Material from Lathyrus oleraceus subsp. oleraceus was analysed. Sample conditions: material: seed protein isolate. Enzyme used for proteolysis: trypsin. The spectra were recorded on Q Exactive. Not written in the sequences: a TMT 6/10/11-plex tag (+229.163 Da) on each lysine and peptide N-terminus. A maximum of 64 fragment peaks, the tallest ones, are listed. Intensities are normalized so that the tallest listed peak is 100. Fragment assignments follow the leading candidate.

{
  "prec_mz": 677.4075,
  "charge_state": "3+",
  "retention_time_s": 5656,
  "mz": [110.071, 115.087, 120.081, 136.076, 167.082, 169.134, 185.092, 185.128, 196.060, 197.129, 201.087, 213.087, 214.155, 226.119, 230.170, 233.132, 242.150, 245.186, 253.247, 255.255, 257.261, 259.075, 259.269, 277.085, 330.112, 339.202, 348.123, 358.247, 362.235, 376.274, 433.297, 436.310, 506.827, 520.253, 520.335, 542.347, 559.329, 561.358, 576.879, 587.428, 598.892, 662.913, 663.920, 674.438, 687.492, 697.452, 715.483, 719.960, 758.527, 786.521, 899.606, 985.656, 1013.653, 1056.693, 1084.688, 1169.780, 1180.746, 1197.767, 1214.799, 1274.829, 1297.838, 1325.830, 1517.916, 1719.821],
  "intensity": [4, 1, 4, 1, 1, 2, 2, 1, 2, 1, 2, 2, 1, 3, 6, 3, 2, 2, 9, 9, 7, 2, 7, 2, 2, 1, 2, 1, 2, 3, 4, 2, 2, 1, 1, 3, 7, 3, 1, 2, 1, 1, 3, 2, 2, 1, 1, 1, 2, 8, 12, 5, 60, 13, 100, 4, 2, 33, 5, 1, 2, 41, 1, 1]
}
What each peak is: 185.128: internal AL | 201.087: internal AE | 214.155: internal IQ-CO | 230.170: tag ion | 242.150: internal IQ | 245.186: y2 | 259.075: internal EM[Oxidation]-H2O | 277.085: internal EM[Oxidation] | 330.112: internal AEM[Oxidation]-H2O | 348.123: internal AEM[Oxidation] | 358.247: b3^2 | 587.428: b1 | 687.492: a3 | 715.483: b3 | 719.960: b10^2 | 758.527: a4 | 786.521: b4 | 899.606: b5 | 985.656: a6 | 1013.653: b6 | 1056.693: a7 | 1084.688: b7 | 1169.780: a8 | 1180.746: b8-NH3 | 1197.767: b8 | 1297.838: a9 | 1325.830: b9
Likeliest peptide: KGAALNAIQIAEM[Oxidation]LL - secure
Molecular formula: C85[13C]8H162N20[15N]2O25S
Calculated mass: 2029.2011 Da
Precursor error: -0.2 ppm
Cleavages seen: 10 of 14
Protein: aspartate-semialdehyde dehydrogenase (KIW84_070154, A0A9D4VFF3)
Position in protein: 363-377
Protein's organism: Pisum sativum